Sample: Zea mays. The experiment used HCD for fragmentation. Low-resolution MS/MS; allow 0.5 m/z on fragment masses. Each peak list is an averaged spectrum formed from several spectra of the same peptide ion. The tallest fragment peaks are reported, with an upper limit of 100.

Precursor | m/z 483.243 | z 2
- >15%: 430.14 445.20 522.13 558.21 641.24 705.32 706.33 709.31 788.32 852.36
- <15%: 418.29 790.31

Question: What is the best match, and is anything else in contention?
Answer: LM(ox)M(ox)NPVTK, probability 99%

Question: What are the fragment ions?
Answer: 558.21 (y5); 705.32 (y6); 852.36 (y7); 522.13 (b4); 706.33 (y6 isotope)